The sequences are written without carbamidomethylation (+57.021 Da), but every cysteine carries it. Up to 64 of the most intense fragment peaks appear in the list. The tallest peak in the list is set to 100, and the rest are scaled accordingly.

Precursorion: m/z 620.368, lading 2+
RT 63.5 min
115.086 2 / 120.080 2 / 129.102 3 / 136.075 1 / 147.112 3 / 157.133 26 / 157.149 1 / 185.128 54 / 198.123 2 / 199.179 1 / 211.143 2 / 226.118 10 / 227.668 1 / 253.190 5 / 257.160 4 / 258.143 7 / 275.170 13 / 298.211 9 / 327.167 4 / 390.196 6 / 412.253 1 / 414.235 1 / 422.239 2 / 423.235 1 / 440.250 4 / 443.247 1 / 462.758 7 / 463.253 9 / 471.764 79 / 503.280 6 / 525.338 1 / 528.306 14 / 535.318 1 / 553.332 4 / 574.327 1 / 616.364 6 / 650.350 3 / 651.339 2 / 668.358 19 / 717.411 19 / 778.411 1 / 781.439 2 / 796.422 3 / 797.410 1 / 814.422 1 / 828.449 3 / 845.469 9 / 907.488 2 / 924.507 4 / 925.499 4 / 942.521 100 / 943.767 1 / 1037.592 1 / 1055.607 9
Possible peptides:
#1 ALLPQTLLDQK, probability 0.99
Molecular formula: C56H98N14O17 | Calculated monoisotopic mass: 1238.7234 Da | Share of listed intensity explained: 92% | Bonds covered: 9 of 10 | Measured neutral mass: 1238.721 Da | Termini: one end was not made by the enzyme
Fragment annotation:
- y8, 942.521
- y8++, 471.764
- b2, 185.128
- a2, 157.133
- y6, 717.411
- int PQTLLD, 668.358
- y9++, 528.306
- y2, 275.170
- int PQ, 226.118
- y7, 845.469
- y8-NH3++, 463.253
- y9, 1055.607
- b3, 298.211
- y2-NH3, 258.143
- y8-H2O++, 462.758
- y4, 503.280
- y5, 616.364
- y3, 390.196
- y2-H2O, 257.160
- int PQTLL, 553.332
- y8-H2O, 924.507
- int PQT, 327.167
- int LPQT, 440.250
- y8-NH3, 925.499
- y1, 147.112
- y1-H2O, 129.102
- y7-NH3, 828.449
- int LP, 211.143
- int PQ-CO, 198.123
- y9-H2O, 1037.592
- y7++, 423.235
- y7-H2O++, 414.235
- int TLLD, 443.247

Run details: The sample was prepared from Homo sapiens. The digest was prepared with trypsin. Setup: Orbitrap Exploris 480, HCD.